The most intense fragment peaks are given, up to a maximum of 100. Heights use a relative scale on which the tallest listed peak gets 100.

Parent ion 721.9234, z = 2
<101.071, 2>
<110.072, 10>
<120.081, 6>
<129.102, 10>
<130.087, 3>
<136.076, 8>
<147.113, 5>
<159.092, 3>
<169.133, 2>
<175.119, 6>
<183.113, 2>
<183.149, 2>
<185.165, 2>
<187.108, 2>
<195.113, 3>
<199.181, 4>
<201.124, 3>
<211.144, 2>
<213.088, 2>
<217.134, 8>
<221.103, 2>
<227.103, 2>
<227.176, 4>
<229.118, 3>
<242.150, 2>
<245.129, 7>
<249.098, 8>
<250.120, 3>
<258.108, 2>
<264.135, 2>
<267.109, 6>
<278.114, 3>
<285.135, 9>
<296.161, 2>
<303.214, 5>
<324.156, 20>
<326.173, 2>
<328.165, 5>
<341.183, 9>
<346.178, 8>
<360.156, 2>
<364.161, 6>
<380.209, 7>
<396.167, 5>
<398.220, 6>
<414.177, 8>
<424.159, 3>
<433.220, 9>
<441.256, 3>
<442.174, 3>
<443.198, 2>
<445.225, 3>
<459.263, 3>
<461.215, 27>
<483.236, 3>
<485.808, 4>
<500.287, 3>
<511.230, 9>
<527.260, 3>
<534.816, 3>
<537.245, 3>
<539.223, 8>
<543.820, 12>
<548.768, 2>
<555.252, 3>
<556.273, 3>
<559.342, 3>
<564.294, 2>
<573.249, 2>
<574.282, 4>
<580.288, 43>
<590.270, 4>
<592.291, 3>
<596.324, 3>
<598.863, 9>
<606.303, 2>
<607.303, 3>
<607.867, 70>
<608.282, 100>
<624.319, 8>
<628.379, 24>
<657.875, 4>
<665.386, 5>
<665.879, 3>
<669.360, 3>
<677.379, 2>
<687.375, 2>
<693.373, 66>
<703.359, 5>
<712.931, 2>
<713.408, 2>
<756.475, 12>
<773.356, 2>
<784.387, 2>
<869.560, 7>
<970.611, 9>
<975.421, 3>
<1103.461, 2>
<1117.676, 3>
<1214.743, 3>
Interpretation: LDPFTIKPLDRK - 0.99
Modifications: none
Chemical formula: C67H111N17O18
Calculated monoisotopic mass: 1441.8293 Da
Bond coverage: 9 of 11
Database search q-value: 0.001
Fragment assignments: imm F 120.081, y1-H2O 129.102, y1-NH3 130.087, y1 147.113, a2 201.124, b2 229.118, y2 303.214, b3 326.173, internal PFT-H2O 328.165, internal PFT 346.178, internal DPF 360.156, internal PFTI 459.263, y8++ 485.808, b5-H2O 556.273, y9++ 559.342, b5 574.282, y10-H2O++ 598.863, y10++ 607.867, y5 628.379, y11++ 665.386, b6-H2O 669.360, b6 687.375, p-NH3++ 713.408, y6 756.475, y7 869.560, y8 970.611, y9 1117.676, y10 1214.743

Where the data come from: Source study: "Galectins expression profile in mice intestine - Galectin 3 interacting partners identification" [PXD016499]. Species of origin: Mus musculus. The study asks whether glycolipid- and galectin-driven (GL-Lect) endocytosis operates in mouse intestinal enterocytes. Galectins in jejunum enterocyte lysates were enriched with lactose beads and identified by MS. His-tagged galectin-3 bound to jejunum (versus PBS alone) was pulled down with Ni-NTA to identify its binding partners. Protein cleavage by trypsin. Acquired with HCD fragmentation.